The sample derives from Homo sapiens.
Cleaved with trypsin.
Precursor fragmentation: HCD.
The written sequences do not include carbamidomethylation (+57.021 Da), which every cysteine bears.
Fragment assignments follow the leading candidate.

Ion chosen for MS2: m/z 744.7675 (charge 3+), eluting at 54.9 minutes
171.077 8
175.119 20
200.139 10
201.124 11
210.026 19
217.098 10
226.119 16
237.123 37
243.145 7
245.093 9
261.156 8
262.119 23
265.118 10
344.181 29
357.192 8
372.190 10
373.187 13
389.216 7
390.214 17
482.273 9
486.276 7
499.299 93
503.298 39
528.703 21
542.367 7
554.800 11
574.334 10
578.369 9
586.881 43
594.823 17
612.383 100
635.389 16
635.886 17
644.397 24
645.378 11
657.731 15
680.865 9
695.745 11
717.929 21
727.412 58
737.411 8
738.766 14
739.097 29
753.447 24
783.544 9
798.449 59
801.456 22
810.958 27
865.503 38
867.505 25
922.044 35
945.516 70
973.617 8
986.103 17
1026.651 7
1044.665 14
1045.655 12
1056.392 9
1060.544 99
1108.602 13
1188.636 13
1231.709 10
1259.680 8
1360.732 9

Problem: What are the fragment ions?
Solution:
175.119,y(1)
499.299,y(4)
612.383,y(5)
727.412,y(6)
798.449,y(7)
945.516,y(8)
1060.544,y(9)
1188.636,y(10)
594.823,y(10)^2
1259.680,y(11)
1360.732,y(12)
680.865,y(12)^2
737.411,y(13)^2
801.456,y(14)^2
865.503,y(15)^2
922.044,y(16)^2
657.731,y(17)^3
695.745,y(18)^3
262.119,b(2)
390.214,b(3)
503.298,b(4)
973.617,b(8)
1044.665,b(9)
586.881,b(10)^2
644.397,b(11)^2
717.929,b(12)^2
753.447,b(13)^2
810.958,b(14)^2
867.505,b(15)^2
482.273,y(4)-NH3
245.093,b(2)-NH3
373.187,b(3)-NH3
486.276,b(4)-NH3
243.145,b(4)-H2O^2
1026.651,b(9)-H2O
578.369,b(10)-NH3^2
635.389,b(11)-H2O^2
635.886,b(11)-NH3^2
738.766,precursor-H2O^3
739.097,precursor-NH3^3
200.139,internal AK

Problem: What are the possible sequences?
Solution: FNKIKKLTAKDFADIPNLR
Posterior probability: 99%
Other possibilities: -